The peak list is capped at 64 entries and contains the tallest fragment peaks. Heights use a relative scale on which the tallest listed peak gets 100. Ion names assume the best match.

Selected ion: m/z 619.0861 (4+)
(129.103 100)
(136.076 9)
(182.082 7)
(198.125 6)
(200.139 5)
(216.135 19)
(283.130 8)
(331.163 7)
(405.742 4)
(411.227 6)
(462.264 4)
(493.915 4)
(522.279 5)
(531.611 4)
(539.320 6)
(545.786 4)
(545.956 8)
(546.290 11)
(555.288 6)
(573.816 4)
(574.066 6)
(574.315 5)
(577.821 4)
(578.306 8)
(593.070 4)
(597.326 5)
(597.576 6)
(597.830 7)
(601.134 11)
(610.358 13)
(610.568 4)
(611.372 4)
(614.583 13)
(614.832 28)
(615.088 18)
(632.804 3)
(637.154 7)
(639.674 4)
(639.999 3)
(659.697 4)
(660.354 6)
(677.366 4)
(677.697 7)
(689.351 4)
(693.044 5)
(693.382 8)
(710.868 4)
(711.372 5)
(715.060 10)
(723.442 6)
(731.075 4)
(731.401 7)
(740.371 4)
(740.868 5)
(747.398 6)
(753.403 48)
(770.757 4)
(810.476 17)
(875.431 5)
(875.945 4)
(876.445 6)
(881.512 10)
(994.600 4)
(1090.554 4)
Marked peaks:
182.082	y1 +Y
283.130	y2 +T
411.227	y3 +K
539.320	y4 +K
610.358	y5 +A
723.442	y6 +I
810.476	y7 +S
405.742	y7^2
881.512	y8 +A
994.600	y9 +L
577.821	y10^2 +C[+57.0215]
639.674	y16^3
677.366	y17^3 +L
715.060	y18^3 +L
753.403	y19^3 +D
597.326	y20^4 +K
216.135	b2 +SK
331.163	b3 +D
1090.554	b9
545.786	b9^2
660.354	b11^2 +TK
740.371	b12^2 +C[+57.0215]
493.915	b12^3
531.611	b13^3 +L
555.288	b14^3 +A
875.945	b15^2 +S
731.075	b19^3
198.125	b2-18
614.583	prec-18^4
614.832	prec-17^4
200.139	AK internal
136.076	Y immonium
597.576	y20^4 isotope
597.830	y20^4 2nd isotope
615.088	prec-17^4 isotope
677.697	y17^3 isotope
740.868	b12^2 isotope
876.445	b15^2 isotope
Top candidate: SKDLLFRDDTKC[+57.0215]LASIAKKTY [99%]
Modified residues: carbamidomethylation on C12
Elemental formula: C109H181N29O34S
Calculated mass: 2472.3046 Da
Backbone bonds with an ion: 16 of 20
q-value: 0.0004
Source protein: Serotransferrin (TF, Q29443)
Measured neutral mass: 2472.315 Da
Order taken from the database: F6-D9, T10-K11

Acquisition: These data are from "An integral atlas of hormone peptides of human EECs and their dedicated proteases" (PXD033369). The sample comes from Homo sapiens. Conditions of this sample: genotype: wild type. Prep note: protease digestion skipped. The spectra were recorded on Orbitrap Exploris 480.